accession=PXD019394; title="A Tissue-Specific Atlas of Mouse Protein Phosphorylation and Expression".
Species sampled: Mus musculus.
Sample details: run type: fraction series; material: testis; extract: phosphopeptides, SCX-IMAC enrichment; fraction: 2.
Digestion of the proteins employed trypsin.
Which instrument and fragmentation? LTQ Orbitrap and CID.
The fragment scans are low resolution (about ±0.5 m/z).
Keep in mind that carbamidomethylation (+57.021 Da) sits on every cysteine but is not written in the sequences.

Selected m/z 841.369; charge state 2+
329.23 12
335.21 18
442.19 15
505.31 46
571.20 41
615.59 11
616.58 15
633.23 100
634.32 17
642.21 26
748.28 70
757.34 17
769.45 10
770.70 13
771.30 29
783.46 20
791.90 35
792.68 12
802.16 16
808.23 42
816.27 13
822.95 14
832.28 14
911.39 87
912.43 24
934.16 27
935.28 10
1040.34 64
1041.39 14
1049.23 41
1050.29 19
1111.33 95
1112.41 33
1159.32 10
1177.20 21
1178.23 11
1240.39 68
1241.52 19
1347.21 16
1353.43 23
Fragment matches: b3 = 329.23, y2 = 335.21, b4 = 442.19, y4 = 505.31, b5 = 571.20, y5 = 633.23, y5 13C = 634.32, b6 = 642.21, y6 = 748.28, y12++ = 757.34, b7 = 771.30, p-H2O++ = 832.28, y7 = 911.39, y7 13C = 912.43, b8 = 934.16, b8 13C = 935.28, y8 = 1040.34, y8 13C = 1041.39, b9 = 1049.23, b9 13C = 1050.29, y9 = 1111.33, y9 13C = 1112.41, b10-H2O = 1159.32, b10 = 1177.20, b10 13C = 1178.23, y10 = 1240.39, y10 13C = 1241.52, y11 = 1353.43
Proposed sequence: PACLEAEYDQGLCR (confidence 0.99)
Calculated monoisotopic mass: 1680.7236 Da
Cleavages seen: 10 of 13
Protein's organism: Mus musculus
Precursor neutral mass: 1680.723 Da
Order not fixed by the main ion series: P1-A2, G11-L12, C13-R14